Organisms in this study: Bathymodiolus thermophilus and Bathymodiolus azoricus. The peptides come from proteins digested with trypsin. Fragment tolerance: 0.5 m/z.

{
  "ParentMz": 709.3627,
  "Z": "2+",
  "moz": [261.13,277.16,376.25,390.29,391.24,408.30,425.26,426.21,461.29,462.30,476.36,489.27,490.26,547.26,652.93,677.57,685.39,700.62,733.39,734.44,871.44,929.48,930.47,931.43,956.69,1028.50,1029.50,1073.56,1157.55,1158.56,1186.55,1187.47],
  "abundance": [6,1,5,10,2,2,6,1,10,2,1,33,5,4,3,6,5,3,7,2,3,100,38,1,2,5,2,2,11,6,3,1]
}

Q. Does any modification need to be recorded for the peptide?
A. Yes. The peptide carries the following: oxidation on M2.

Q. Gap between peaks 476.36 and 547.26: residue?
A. The observed gap, 70.90, agrees with the residue mass of alanine (A), 71.04.

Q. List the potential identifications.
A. LM[Oxidation]EVPVGEAMLGR - 99%

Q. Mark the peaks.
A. 261.13 (b2) | 390.29 (b3) | 391.24 (b3 13C) | 461.29 (a4) | 476.36 (y4) | 489.27 (b4) | 490.26 (b4 13C) | 547.26 (y5) | 652.93 (y12(2+)) | 685.39 (b6) | 733.39 (y7) | 734.44 (y7 13C) | 871.44 (b8) | 929.48 (y9) | 930.47 (y9 13C) | 1028.50 (y10) | 1029.50 (y10 13C) | 1073.56 (b10) | 1157.55 (y11) | 1186.55 (b11) | 1187.47 (b11 13C)

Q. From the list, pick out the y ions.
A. y4, y5, y7, y9, y10, y11 and y12.